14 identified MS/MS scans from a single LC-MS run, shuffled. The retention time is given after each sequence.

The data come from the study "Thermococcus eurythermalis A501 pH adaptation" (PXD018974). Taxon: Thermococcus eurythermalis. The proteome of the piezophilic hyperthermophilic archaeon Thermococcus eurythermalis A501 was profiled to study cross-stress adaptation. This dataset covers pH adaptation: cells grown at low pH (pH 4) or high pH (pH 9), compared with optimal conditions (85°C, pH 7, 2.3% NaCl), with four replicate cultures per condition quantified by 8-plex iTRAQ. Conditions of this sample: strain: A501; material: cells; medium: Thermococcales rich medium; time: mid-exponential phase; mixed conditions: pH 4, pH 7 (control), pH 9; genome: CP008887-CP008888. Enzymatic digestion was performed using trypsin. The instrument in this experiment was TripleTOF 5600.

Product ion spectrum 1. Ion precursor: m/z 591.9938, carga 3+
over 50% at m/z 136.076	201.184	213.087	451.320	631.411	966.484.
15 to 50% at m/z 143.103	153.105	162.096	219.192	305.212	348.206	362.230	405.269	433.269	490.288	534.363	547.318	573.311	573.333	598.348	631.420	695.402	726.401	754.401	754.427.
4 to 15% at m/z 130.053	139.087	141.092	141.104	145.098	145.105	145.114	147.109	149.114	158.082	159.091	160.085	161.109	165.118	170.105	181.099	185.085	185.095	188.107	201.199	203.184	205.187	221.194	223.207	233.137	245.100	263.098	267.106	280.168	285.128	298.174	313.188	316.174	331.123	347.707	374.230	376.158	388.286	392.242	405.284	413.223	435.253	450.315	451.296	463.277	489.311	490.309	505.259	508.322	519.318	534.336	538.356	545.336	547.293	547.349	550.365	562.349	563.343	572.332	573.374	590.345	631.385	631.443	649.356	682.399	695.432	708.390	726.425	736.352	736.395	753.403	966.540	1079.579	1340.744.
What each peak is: b7 (966.484), y1 (451.320), y3-CH4SO (631.411), imm Y (136.076), y3 (695.402), b1 (362.230), b4-H2O (573.333), b2 (433.269), y3++ (348.206), b3 (490.288), b5 (754.401), a5 (726.401), y2 (598.348), intact tag (305.212), a2 (405.269), b5-H2O (736.395), b8 (1079.579)
Candidates:
1. [iTRAQ8plex]-GAGTYPDIPM[Oxidation]K[iTRAQ8plex] - 99%
Retention time: 17.7 min

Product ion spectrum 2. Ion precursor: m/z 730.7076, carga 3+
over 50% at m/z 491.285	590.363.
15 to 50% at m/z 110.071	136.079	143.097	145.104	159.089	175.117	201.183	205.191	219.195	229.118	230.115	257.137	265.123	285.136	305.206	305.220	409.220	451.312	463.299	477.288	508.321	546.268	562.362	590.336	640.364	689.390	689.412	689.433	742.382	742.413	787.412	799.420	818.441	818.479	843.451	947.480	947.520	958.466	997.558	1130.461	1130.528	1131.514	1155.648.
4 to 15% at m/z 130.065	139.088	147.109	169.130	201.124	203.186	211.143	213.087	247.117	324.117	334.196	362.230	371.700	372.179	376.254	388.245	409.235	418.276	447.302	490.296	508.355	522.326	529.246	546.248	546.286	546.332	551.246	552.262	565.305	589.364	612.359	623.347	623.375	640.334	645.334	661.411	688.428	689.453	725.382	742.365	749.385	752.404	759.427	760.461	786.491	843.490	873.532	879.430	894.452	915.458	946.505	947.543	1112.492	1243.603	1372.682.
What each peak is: b1 (491.285), b2 (590.363), b4 (818.479), imm H (110.071), y7 (843.451), a1 (463.299), y10 (1130.528), b3 (689.433), y6 (742.413), y3 (409.220), b5 (947.520), y8 (958.466), y1 (175.117), y10 M+1 (1131.514), imm W (159.089), a2 (562.362), y4-NH3++ (265.123), y5 (645.334), internal-EEL (372.179), y6-NH3 (725.382), y11 (1243.603), y4 (546.286), y13-H2O++ (742.365), y6++ (371.700), y4-NH3 (529.246), y10-H2O (1112.492), a3 (661.411), y12 (1372.682)
Candidates:
1. [iTRAQ8plex]-WVVEELGDDTPVHFSR - 99%
Retention time: 48.9 min

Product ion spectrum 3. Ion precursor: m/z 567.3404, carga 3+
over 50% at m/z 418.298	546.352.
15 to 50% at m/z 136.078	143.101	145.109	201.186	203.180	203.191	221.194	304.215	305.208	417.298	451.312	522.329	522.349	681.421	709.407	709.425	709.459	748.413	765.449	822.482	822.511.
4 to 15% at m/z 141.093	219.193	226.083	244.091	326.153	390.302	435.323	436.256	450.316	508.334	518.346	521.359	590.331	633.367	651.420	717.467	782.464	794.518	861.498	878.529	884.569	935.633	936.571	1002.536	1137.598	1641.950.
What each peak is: b2 (546.352), b1 (418.298), b3 (709.425), imm Y (136.078), y1 (451.312), a3 (681.421), y4 (765.449), b4 (822.511), y4-NH3 (748.413), y2 (522.349), a1 (390.302), a4 (794.518), y3 (651.420), a2 (518.346), internal-NE (244.091), internal-NE-H2O (226.083), y3-H2O (633.367), y5-NH3 (861.498), y5 (878.529)
Candidates:
1. [iTRAQ8plex]-IQYIINEAK[iTRAQ8plex] - 99%
Retention time: 44.0 min

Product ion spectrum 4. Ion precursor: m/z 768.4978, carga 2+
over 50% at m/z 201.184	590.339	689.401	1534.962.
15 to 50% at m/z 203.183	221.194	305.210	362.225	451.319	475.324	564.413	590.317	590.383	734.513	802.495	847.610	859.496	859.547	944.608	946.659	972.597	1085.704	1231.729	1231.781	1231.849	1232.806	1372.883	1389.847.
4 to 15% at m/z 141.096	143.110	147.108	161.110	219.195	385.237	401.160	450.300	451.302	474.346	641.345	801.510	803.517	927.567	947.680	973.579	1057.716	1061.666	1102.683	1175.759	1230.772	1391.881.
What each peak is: b3 (590.339), b4 (689.401), y4 (734.513), b8 (1085.704), y1 (451.319), b6 (859.496), b1 (362.225), y2 (564.413), b7 (972.597), b2 (475.324), b5 (802.495), intact tag (305.210), y6 (946.659), y5 (847.610), a7 (944.608), y7 (1061.666)
Candidates:
1. [iTRAQ8plex]-GLDVLGLIK[iTRAQ8plex] - 99%
Retention time: 50.8 min

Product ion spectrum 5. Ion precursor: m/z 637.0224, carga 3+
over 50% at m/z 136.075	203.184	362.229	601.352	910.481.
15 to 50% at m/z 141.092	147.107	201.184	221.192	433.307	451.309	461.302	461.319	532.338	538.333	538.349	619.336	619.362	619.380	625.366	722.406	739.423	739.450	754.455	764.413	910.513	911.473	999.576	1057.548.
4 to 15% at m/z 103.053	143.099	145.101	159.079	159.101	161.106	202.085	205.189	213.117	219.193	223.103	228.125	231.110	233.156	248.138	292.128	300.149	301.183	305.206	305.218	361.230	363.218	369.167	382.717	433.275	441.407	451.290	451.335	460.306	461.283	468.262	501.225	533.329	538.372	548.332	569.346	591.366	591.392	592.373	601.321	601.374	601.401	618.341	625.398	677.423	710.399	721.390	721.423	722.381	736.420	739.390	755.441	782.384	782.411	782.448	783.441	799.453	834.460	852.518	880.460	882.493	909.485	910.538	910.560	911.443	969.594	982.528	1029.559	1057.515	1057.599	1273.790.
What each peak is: imm Y (136.075), b1 (362.229), b6 (910.481), b4-H2O (601.352), b2 (461.302), b3 (532.338), y1 (451.309), b4 (619.380), y4 (739.423), a2 (433.307), b7 (1057.548), y3 (625.366), y6 (999.576), b5-H2O (764.413), y2 (538.349), y4-NH3 (722.406), a6 (882.493), b5 (782.448), y5 (852.518), a7 (1029.559), internal-YQ (292.128), y4-H2O (721.423), a4 (591.366), y6-NH3 (982.528), internal-NS (202.085), internal-AS (159.079)
Candidates:
1. [iTRAQ8plex]-GVASYQFINSSK[iTRAQ8plex] - 99%
Retention time: 23.2 min

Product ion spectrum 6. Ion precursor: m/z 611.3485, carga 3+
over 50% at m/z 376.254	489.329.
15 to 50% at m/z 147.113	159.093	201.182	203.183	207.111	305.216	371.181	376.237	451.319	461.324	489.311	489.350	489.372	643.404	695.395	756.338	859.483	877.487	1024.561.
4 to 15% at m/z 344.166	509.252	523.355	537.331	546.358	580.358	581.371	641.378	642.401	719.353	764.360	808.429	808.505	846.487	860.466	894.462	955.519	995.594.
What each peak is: b1 (376.254), b2 (489.329), b6-H2O (859.483), y1 (451.319), a2 (461.324), intact tag (305.216), y3 (695.395), b4 (643.404), b7 (1024.561), b6 (877.487), y2 (580.358), y5 (955.519)
Candidates:
1. [iTRAQ8plex]-ALPGFSFIDEK[iTRAQ8plex] - 99%
Retention time: 47.1 min

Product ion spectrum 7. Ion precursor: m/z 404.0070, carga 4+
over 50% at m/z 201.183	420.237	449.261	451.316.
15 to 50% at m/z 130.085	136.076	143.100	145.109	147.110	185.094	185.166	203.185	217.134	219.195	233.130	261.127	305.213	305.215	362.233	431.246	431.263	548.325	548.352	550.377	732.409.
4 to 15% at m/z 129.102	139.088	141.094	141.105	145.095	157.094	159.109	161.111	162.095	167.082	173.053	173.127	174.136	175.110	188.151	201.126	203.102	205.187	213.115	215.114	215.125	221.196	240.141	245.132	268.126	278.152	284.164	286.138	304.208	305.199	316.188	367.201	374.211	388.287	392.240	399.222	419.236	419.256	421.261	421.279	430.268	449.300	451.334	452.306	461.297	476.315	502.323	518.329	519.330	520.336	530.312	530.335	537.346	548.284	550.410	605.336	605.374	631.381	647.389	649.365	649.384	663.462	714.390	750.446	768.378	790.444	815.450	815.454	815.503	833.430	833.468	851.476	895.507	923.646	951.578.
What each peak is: y1 (451.316), b2 (449.261), b1 (362.233), intact tag (305.213), b3 (548.325), y2 (550.377), b2-H2O (431.263), b5-H2O (732.409), a3 (520.336), a2 (421.279), b4-H2O (631.381), b6-H2O (833.468), b6 (851.476), y3 (663.462), b3-H2O (530.335), b5 (750.446), b4 (649.384)
Candidates:
1. [iTRAQ8plex]-GSVTTTVLVK[iTRAQ8plex] - 99%
Retention time: 18.9 min

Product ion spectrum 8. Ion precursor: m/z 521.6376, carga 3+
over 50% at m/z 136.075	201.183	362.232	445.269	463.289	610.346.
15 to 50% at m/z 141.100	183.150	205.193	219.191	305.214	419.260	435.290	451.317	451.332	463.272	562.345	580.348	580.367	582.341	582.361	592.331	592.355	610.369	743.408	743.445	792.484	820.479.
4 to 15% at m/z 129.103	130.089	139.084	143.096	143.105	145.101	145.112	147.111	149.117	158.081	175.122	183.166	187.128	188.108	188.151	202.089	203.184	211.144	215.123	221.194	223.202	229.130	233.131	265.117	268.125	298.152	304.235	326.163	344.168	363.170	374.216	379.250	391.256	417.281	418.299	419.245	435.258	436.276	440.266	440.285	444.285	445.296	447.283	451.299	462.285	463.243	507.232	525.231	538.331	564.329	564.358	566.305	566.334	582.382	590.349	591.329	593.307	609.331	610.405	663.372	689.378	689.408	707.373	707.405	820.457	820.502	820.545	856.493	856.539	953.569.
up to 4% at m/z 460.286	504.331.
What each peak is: b3 (610.346), imm Y (136.075), b2-H2O (445.269), b1 (362.232), b2 (463.289), a3 (582.361), y1 (451.317), internal-PL-CO (183.150), a2 (435.290), y2 (580.367), b3-H2O (592.331), y3 (743.408), a5 (792.484), b5 (820.479), y2-H2O (562.345), intact tag (305.214), internal-PL (211.144), b4 (707.405), y5 (953.569), b4-H2O (689.378), y4 (856.493)
Candidates:
1. [iTRAQ8plex]-GTFPLYEK[iTRAQ8plex] - 99%
Retention time: 23.5 min

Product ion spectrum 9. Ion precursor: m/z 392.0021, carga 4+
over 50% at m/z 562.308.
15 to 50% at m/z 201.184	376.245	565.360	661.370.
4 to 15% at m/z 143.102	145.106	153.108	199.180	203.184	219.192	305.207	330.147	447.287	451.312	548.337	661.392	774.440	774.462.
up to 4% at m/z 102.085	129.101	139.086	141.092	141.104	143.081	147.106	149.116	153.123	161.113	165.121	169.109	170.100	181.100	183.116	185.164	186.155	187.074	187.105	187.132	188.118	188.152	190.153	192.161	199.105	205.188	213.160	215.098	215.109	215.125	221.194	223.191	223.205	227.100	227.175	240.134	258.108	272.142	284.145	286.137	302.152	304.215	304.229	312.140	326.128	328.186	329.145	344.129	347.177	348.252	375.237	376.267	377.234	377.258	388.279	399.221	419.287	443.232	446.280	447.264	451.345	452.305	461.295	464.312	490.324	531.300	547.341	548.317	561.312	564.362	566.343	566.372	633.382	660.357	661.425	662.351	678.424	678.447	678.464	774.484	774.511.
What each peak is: b3 (562.308), b1 (376.245), y2 (565.360), b4 (661.392), internal-II-CO (199.180), y1 (451.312), b2 (447.287), b5 (774.462), intact tag (305.207), y2-NH3 (548.337), y3 (678.447), a1 (348.252), a4 (633.382), internal-DV-CO (187.105), internal-II (227.175), internal-VI-CO (185.164), y2 M+1 (566.372), internal-ADV (286.137), a2 (419.287), internal-ADVI (399.221), internal-VI (213.160), internal-AD (187.074), y3-NH3 (661.425), internal-DV (215.098), y4-NH3 (774.511), y2-H2O (547.341), internal-DVI (328.186)
Candidates:
1. [iTRAQ8plex]-AADVIIINK[iTRAQ8plex] - 99%
Retention time: 26.9 min

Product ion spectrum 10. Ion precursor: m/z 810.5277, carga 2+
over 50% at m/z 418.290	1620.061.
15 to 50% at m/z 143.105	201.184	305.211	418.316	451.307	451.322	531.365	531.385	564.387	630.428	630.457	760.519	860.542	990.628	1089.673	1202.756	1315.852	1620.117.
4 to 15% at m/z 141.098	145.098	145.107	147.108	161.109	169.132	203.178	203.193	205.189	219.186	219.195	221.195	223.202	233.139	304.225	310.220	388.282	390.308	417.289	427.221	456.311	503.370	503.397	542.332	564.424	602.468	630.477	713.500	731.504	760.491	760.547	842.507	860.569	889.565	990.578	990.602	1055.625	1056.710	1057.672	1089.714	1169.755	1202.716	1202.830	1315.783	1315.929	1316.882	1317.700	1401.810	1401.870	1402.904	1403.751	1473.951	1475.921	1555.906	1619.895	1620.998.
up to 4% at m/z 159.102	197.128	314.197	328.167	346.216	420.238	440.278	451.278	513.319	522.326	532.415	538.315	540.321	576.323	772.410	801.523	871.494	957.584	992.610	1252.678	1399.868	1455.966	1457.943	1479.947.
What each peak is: precursor (1620.061), b1 (418.290), y4 (760.519), y8 (1202.756), b2 (531.385), intact tag (305.211), y2 (564.387), y1 (451.322), b3 (630.457), y7 (1089.673), b5 (860.542), y5 (889.565), b4 (731.504), y6 (990.602), b5-H2O (842.507), a1 (390.308), b8 (1169.755), b4-H2O (713.500), a2 (503.397), a3 (602.468), internal-VTEP (427.221), b6 (957.584), precursor-H2O++ (801.523)
Candidates:
1. [iTRAQ8plex]-IIVTEPVLK[iTRAQ8plex] - 99%
Retention time: 31.8 min

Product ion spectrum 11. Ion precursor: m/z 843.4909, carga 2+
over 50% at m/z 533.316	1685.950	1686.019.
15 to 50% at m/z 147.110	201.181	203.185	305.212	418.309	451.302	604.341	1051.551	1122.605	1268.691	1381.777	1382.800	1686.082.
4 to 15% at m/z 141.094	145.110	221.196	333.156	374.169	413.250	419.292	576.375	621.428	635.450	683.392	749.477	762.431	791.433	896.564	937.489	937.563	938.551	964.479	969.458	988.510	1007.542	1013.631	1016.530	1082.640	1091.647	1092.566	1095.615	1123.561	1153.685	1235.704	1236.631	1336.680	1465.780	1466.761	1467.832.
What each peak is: b2 (533.316), y1 (451.302), b3 (604.341), b7 (1122.605), y8 (1268.691), b6 (1051.551), intact tag (305.212), b1 (418.309), y6 (1082.640), y4 (749.477), y7 (1153.685), b5 (937.489), b8 (1235.704), y5 (896.564), y3 (635.450), internal-FNA (333.156), a3 (576.375)
Candidates:
1. [iTRAQ8plex]-LDAWFNAIK[iTRAQ8plex] - 99%
Retention time: 53.0 min

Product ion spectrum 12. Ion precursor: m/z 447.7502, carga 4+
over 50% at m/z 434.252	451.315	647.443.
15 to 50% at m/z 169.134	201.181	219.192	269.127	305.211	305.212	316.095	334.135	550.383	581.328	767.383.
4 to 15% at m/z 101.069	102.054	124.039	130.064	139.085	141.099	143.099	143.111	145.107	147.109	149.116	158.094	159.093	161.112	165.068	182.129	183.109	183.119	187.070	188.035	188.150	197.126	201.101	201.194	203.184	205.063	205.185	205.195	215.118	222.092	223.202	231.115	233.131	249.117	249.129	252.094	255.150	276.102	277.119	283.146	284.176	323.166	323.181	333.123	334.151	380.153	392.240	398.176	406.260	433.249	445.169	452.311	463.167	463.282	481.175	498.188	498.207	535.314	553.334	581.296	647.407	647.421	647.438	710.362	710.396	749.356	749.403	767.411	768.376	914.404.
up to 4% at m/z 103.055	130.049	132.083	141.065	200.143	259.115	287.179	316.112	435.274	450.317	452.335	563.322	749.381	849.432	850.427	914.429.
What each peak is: b1 (434.252), y1 (451.315), intact tag (305.211), b4 (767.383), b2 (581.328), y2 (550.383), internal-FEG (334.135), internal-GM[Oxidation]Q (333.123), a1 (406.260), imm E (102.054), b3 (710.362), y3 (647.438), y1 M+1 (452.311), imm Q (101.069), b4 M+1 (768.376), internal-FEGM[Oxidation] (481.175), b4-H2O (749.381), b5-CH4SO (850.427), b5 (914.429)
Candidates:
1. [iTRAQ8plex]-EFEGM[Oxidation]QVPVK[iTRAQ8plex] - 99%
Retention time: 17.8 min

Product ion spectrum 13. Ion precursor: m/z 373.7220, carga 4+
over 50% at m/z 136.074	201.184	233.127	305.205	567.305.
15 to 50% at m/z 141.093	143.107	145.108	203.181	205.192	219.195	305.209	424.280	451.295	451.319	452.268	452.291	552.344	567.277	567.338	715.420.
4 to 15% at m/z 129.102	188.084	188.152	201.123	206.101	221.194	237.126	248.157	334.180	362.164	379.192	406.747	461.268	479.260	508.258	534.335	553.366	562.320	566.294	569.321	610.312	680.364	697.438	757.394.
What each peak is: b2 (567.305), imm Y (136.074), b1 (452.291), intact tag (305.209), y1 (451.319), y3 (715.420), a1 (424.280), y2-H2O (534.335), y4++ (406.747), y3-H2O (697.438)
Candidates:
1. [iTRAQ8plex]-FDLPYTK[iTRAQ8plex] - 99%
Retention time: 29.6 min

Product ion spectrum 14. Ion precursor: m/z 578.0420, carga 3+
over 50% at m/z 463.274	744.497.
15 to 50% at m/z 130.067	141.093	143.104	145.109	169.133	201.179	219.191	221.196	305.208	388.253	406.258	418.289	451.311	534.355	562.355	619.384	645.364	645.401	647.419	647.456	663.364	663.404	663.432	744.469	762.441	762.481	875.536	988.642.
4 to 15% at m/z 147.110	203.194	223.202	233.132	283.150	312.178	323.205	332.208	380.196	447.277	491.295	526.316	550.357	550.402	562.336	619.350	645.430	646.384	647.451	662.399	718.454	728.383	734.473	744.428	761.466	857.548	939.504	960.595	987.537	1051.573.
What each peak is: y4 (744.497), b2 (463.274), y1 (451.311), b6 (875.536), b5 (762.481), b4 (663.404), b5-H2O (744.469), b3 (562.355), b4-H2O (645.401), a3 (534.355), b1 (406.258), b7 (988.642), y3 (647.451), y2 (550.402), a5 (734.473), y5 (857.548)
Candidates:
1. [iTRAQ8plex]-TGVTVLLPPVK[iTRAQ8plex] - 99%
Retention time: 35.3 min